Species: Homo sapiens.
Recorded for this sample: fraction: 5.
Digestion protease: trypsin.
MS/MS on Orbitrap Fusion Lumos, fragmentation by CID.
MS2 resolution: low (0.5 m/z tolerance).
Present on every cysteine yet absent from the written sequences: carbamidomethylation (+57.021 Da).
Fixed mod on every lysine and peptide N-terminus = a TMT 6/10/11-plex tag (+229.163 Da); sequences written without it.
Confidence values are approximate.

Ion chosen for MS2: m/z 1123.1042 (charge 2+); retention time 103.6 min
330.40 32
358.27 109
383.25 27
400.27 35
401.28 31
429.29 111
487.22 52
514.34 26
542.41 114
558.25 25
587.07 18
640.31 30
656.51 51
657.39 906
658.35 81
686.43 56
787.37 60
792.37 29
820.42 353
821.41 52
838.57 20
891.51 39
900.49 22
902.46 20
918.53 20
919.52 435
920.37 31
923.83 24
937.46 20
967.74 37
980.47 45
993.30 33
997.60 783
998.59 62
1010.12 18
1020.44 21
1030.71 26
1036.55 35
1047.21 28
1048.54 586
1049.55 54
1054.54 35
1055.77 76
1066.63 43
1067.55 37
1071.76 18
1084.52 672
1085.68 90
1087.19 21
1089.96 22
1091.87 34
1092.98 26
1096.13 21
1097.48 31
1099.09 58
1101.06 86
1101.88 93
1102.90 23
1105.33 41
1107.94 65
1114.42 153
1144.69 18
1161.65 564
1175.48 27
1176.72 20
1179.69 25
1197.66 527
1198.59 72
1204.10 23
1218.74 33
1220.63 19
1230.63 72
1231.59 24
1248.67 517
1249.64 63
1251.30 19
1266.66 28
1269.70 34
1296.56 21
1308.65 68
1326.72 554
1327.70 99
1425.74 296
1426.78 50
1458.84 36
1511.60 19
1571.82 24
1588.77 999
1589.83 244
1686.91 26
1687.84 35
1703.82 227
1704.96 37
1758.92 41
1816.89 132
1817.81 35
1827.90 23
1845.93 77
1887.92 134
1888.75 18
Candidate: QALDYVELSPLTQASPQR [0.99]
Modified residues: only the fixed ones | Molecular formula: C96[13C]4H162N25[15N]O32 | Theoretical neutral mass: 2244.1953 Da | Intensity explained: 87% | Backbone bonds with an ion: 15 of 17 | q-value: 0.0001 | Organism: Homo sapiens | Precursor neutral mass: 2244.194 Da
Peak assignments:
m/z 400.27: y3
m/z 487.22: y4
m/z 558.25: y5
m/z 686.43: y6
m/z 787.37: y7
m/z 900.49: y8
m/z 997.60: y9
m/z 1084.52: y10
m/z 1197.66: y11
m/z 1326.72: y12
m/z 1425.74: y13
m/z 1588.77: y14
m/z 1703.82: y15
m/z 1816.89: y16
m/z 1887.92: y17
m/z 358.27: b1
m/z 429.29: b2
m/z 542.41: b3
m/z 657.39: b4
m/z 820.42: b5
m/z 919.52: b6
m/z 1048.54: b7
m/z 1161.65: b8
m/z 1248.67: b9
m/z 1458.84: b11
m/z 1687.84: b13
m/z 1758.92: b14
m/z 1845.93: b15
m/z 383.25: y3-NH3
m/z 980.47: y9-NH3
m/z 1066.63: y10-H2O
m/z 1179.69: y11-H2O
m/z 1308.65: y12-H2O
m/z 1571.82: y14-NH3
m/z 1686.91: y15-NH3
m/z 640.31: b4-NH3
m/z 902.46: b6-NH3
m/z 1144.69: b8-NH3
m/z 1230.63: b9-H2O
m/z 1827.90: b15-H2O
m/z 514.34: a3
m/z 792.37: a5
m/z 891.51: a6
m/z 1114.42: prec-H2O^2+
m/z 658.35: b4 13C
m/z 821.41: b5 13C
m/z 920.37: b6 13C
m/z 998.59: y9 13C
m/z 1049.55: b7 13C
m/z 1085.68: y10 13C
m/z 1198.59: y11 13C
m/z 1249.64: b9 13C
m/z 1426.78: y13 13C
m/z 1589.83: y14 13C
m/z 1704.96: y15 13C
m/z 1817.81: y16 13C
m/z 1888.75: y17 13C